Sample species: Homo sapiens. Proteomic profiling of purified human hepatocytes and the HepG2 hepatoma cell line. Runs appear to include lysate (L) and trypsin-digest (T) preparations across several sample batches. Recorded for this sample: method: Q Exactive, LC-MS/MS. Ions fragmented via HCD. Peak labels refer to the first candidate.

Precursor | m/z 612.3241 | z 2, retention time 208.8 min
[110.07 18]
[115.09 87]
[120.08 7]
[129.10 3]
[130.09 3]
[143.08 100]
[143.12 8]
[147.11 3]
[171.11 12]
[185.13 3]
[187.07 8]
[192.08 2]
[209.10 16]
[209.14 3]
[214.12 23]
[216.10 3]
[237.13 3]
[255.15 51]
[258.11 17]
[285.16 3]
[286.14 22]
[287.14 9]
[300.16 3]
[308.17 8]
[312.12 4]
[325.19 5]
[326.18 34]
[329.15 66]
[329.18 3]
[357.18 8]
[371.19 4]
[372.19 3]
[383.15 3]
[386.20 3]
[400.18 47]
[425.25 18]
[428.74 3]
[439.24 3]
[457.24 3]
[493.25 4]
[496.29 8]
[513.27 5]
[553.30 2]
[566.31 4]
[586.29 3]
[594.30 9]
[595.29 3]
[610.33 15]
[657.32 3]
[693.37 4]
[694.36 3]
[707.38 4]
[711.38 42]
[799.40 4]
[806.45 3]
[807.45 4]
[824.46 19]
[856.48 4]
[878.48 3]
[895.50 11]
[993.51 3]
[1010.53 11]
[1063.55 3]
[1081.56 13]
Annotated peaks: 255.15: y2, 326.18: y3, 425.25: y4, 496.29: y5, 610.33: y6, 711.38: y7, 824.46: y8, 895.50: y9, 1010.53: y10, 1081.56: y11, 143.08: b1, 214.12: b2, 329.15: b3, 400.18: b4, 513.27: b5, 799.40: b8, 237.13: y2-H2O, 308.17: y3-H2O, 693.37: y7-H2O, 694.36: y7-NH3, 806.45: y8-H2O, 439.24: y9-H2O++, 993.51: y10-NH3, 1063.55: y11-H2O, 115.09: a1, 372.19: a4, 143.12: int. AV-CO, 171.11: int. AV, 185.13: int. AL, 187.07: int. AD, 209.10: int. AH, 216.10: int. TN, 258.11: int. ADA, 285.16: int. NAV, 287.14: int. TNA, 300.16: int. DAL, 329.18: int. LTN, 371.19: int. ADAL, 386.20: int. TNAV, 110.07: immonium H
Peptide candidates: {"[+43.0058]-VADALTNAVAHV": "99%"}
Modifications: carbamylation on the N-terminus
Mass error: +2.5 ppm
From protein: Hemoglobin subunit alpha (HBA1, P69905)
Taxon: Homo sapiens
Observed mass: 1222.634 Da